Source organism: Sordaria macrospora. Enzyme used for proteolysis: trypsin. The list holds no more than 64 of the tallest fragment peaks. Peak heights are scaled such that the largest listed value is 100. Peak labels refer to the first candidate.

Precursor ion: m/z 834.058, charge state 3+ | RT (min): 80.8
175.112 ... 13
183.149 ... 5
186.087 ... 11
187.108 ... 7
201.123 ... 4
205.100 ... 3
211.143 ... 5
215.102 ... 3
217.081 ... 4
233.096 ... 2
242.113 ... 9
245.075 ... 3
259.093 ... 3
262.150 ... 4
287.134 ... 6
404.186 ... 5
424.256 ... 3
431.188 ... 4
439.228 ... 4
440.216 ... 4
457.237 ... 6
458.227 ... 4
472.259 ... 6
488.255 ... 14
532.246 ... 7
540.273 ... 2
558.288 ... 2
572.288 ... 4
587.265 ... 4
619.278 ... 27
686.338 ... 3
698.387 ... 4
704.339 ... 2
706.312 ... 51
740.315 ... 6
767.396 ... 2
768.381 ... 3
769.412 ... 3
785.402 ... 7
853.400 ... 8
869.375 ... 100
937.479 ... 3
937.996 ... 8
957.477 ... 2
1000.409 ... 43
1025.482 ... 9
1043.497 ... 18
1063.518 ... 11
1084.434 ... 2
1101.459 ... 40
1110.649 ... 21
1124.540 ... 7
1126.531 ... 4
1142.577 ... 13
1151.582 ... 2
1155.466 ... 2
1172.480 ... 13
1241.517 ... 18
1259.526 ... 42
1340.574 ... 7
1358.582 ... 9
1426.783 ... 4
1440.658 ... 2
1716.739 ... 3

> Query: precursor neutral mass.
That works out to 2499.152 Da: (m/z − 1.00728) × 3.

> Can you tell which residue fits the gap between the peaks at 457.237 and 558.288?
The interval measures 101.051 and matches threonine (T), residue mass 101.048.

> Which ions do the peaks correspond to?
186.087 b2; 187.108 int(VS); 205.100 int(TM-28); 233.096 int(TM); 259.093 int(EE); 287.134 b3; 404.186 y3; 439.228 b5-18; 440.216 b5-17; 457.237 b5; 532.246 y4; 540.273 b6-18; 558.288 b6; 619.278 y5; 706.312 y6; 767.396 b8-18; 768.381 b8-17; 785.402 b8; 869.375 y7; 1000.409 y8; 1025.482 b10-18; 1043.497 b10; 1084.434 y9-17; 1101.459 y9; 1124.540 b11-18; 1142.577 b11; 1155.466 y10-17; 1172.480 y10; 1241.517 y11-18; 1259.526 y11; 1340.574 y12-18; 1358.582 y12; 1440.658 y13-17

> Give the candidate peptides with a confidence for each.
1. GQTGITNIEEVVSATMYSSQNDR 0.99

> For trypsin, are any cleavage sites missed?
Zero missed sites.

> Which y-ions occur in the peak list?
y3, y4, y5, y6, y7, y8, y9, y10, y11 and y12.

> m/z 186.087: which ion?
Ion b2 is the peak at m/z 186.087: the first 2 residues (GQ), charge 1+.

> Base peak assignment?
The peak at m/z 869.375 comes from y7, that is, the last 7 residues (YSSQNDR), charge 1+.